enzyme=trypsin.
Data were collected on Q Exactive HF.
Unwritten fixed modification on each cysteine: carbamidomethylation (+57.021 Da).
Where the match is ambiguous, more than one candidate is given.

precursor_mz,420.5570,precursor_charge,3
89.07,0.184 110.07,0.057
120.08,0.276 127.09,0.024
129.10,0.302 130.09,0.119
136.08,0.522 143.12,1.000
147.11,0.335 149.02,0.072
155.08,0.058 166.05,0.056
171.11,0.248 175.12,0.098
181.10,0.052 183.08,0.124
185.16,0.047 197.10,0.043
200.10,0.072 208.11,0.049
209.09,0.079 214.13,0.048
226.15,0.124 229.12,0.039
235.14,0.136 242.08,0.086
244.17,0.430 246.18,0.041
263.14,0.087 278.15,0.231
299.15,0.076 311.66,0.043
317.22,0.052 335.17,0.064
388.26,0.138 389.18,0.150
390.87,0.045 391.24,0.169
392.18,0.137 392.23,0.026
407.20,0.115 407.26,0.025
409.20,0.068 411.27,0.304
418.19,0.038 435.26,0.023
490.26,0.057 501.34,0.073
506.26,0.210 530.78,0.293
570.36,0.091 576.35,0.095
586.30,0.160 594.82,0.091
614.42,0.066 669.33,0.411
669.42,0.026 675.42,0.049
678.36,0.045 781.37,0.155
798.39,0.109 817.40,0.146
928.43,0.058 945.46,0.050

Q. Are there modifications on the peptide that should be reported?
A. No reportable modification.

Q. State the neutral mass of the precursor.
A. 1258.649 Da, the result of (m/z minus 1.00728) times 3.

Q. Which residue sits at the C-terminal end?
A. Lysine (K)

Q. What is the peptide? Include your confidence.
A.
* AQGRPMIDFPK: 0.99

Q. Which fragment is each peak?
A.
  120.08 imm(F)
  129.10 y1-H2O
  130.09 y1-NH3
  147.11 y1
  183.08 b2-NH3
  200.10 b2
  226.15 y2-H2O
  244.17 y2
  391.24 y3
  506.26 y4
  530.78 y9^2
  586.30 y10-NH3^2
  594.82 y10^2

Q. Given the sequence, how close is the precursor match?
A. Compared with the calculated m/z (420.5570), the error amounts to 0.0 ppm.